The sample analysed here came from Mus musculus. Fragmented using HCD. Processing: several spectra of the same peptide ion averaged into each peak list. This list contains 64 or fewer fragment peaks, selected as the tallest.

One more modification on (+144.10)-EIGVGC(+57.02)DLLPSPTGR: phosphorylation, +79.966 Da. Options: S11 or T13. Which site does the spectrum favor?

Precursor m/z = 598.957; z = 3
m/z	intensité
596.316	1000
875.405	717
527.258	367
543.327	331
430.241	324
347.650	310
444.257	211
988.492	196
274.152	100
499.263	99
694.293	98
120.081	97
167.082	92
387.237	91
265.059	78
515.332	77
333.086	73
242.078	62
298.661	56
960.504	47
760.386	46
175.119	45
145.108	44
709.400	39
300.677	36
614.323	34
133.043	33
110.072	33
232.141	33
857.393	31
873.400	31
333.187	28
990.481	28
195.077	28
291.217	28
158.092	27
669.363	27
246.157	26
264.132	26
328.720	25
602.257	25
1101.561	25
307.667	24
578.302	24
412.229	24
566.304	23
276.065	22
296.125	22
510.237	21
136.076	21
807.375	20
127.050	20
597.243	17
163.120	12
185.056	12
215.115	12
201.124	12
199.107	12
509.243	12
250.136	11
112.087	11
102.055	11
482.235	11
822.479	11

Modification at S11 explains y3 at 333.187 and y4 at 430.241; modification at T13 does not. The modification is located at S11, i.e. (+144.10)-EIGVGC(+57.02)DLLPS(+79.97)PTGR.

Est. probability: 0.99
Interpreted peaks:
ion	m/z
y1 +R	175.119
y2 +G	232.141
y3 +T	333.187
y4 +P	430.241
y5 +S(+79.97)	597.243
y6 +P	694.293
y6++	347.650
y7 +L	807.375
b1 +(+144.10)-E	274.152
b2 +I	387.237
b3 +G	444.257
b4 +V	543.327
b6 +GC(+57.02)	760.386
b7 +D	875.405
b8 +L	988.492
y1-NH3	158.092
y2-NH3	215.115
y4-H2O	412.229
y5-H3PO4	499.263
y5-H3PO4++	250.136
y6-H3PO4	596.316
y6-H3PO4++	298.661
y7-H3PO4	709.400
y8-H3PO4	822.479
y9-H2O++	509.243
b7-H2O	857.393
a1	246.157
a4	515.332
a8	960.504
precursor-H3PO4+++	566.304
int. PT	199.107
int. PS(+79.97)	265.059
int. C(+57.02)D	276.065
int. GC(+57.02)D	333.086
imm. E	102.055
imm. R-NH3	112.087
imm. C(cam)	133.043
whole tag	145.108